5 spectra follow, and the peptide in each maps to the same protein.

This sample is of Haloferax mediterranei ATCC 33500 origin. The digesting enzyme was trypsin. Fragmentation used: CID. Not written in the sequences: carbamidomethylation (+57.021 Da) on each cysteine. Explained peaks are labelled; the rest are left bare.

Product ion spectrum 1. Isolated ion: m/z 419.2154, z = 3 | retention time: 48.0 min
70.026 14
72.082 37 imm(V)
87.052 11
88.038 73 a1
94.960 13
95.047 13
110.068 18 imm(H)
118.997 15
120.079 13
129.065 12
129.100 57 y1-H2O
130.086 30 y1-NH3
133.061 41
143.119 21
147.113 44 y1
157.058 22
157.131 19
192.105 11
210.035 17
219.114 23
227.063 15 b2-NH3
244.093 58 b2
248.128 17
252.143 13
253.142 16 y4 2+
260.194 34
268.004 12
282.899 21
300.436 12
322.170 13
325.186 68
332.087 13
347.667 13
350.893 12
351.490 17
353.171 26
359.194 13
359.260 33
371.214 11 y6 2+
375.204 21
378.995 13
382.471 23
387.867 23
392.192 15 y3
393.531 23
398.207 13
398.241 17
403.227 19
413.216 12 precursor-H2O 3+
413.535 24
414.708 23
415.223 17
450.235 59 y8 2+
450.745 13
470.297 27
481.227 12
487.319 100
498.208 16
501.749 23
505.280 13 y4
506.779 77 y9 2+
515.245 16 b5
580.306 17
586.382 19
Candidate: DQLASVHINMK
Reliability: strong
Alternatives: -

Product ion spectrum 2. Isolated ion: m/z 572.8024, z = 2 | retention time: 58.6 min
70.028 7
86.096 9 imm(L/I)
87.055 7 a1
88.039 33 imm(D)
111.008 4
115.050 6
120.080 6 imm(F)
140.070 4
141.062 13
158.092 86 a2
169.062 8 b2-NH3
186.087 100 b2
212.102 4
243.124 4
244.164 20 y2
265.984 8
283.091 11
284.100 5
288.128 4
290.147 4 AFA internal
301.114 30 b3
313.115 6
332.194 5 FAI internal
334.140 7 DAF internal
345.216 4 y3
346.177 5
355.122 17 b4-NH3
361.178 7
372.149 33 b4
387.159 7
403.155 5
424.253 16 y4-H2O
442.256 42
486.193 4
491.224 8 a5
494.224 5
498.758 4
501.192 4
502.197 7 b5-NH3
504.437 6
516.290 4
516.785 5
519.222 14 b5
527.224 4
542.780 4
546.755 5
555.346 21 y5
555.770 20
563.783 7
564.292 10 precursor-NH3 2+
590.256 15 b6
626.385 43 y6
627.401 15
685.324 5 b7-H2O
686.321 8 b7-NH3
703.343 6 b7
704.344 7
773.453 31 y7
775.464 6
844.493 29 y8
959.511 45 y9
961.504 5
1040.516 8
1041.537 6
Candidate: NADAFAIPTPK
Reliability: very strong
Alternatives: -

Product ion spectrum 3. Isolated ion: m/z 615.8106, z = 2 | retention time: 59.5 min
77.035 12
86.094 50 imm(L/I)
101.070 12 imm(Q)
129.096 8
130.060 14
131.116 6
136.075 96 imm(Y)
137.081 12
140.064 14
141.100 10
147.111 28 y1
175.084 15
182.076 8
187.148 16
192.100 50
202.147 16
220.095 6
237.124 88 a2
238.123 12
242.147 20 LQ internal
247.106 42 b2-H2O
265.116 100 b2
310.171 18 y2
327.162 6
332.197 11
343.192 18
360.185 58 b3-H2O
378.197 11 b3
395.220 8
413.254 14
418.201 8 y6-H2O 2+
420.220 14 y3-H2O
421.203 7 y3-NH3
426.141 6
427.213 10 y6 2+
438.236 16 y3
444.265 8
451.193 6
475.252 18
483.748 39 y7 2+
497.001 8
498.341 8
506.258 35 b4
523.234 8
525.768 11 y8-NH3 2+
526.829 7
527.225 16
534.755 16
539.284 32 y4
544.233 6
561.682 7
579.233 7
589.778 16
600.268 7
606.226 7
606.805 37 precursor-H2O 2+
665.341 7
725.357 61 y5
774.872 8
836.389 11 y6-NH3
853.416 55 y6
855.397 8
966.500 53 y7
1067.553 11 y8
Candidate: YTLQWTQYK
Reliability: very strong
Alternatives: -

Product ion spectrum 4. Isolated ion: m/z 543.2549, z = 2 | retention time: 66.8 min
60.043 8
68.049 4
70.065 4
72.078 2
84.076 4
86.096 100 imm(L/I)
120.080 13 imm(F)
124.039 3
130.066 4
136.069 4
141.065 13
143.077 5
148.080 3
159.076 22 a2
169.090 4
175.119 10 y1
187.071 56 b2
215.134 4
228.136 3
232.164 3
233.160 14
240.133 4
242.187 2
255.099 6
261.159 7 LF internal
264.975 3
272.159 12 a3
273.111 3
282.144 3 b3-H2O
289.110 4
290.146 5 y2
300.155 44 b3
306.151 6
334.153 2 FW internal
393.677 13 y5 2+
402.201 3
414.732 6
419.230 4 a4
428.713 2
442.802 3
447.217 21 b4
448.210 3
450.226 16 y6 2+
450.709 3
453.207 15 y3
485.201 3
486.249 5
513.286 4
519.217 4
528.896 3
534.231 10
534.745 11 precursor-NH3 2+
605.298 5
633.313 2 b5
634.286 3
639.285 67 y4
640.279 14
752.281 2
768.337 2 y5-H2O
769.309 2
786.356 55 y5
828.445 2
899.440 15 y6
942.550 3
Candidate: GELFWYDR
Reliability: very strong
Alternatives: -

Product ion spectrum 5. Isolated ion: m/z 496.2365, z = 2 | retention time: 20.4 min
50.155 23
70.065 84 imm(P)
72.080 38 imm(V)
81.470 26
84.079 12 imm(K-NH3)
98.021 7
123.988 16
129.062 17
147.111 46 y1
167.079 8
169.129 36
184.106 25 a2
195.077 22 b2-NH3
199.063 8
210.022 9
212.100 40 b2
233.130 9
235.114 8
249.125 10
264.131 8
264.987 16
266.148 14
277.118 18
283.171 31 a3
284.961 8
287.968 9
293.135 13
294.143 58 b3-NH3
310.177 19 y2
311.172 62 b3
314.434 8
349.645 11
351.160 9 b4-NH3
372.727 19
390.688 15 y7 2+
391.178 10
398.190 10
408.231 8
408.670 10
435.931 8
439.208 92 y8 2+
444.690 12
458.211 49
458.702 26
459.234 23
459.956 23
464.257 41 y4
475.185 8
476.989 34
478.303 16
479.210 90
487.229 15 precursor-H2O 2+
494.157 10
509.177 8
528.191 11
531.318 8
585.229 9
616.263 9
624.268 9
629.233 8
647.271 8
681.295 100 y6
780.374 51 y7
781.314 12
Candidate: NPVGCGPYK
Reliability: very strong
Alternatives: -

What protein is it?
ABC transporter substrate-binding protein (dppA, I3R0P6).

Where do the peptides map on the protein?
NPVGCGPYK (242-250), NADAFAIPTPK (297-307), YTLQWTQYK (437-445), DQLASVHINMK (458-468), GELFWYDR (583-590).

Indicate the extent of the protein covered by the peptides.
Covered residues: 48/615 (8%).